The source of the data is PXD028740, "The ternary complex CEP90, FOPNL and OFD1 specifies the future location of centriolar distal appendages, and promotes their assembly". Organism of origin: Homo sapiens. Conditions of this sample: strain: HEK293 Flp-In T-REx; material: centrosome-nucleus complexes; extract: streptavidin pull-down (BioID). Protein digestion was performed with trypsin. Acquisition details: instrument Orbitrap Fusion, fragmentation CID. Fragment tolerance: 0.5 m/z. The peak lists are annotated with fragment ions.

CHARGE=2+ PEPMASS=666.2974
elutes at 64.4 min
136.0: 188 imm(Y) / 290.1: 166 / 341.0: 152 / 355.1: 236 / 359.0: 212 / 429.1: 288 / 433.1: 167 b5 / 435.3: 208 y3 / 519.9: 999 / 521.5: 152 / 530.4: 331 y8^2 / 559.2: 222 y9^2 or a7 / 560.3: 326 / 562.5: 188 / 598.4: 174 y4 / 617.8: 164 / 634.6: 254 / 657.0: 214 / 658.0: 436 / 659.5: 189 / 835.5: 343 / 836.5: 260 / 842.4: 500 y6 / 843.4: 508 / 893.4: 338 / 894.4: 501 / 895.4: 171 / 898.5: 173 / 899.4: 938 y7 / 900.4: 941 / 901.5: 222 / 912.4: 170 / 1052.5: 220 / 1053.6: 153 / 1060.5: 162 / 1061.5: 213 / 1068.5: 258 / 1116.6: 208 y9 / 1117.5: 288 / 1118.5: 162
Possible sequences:
1. SGAGC(+57.02)GPFYLM(+15.99)R	99%
Mods: carbamidomethylation on C5 and oxidation on M11
Monoisotopic mass: 1330.5798 Da
Error: +0.3 ppm
From protein: Mediator of RNA polymerase II transcription subunit 19 (MED19, A0JLT2)
Organism: Homo sapiens
Order not shown by the fragments: S1-A3, P7-F8, L10-R12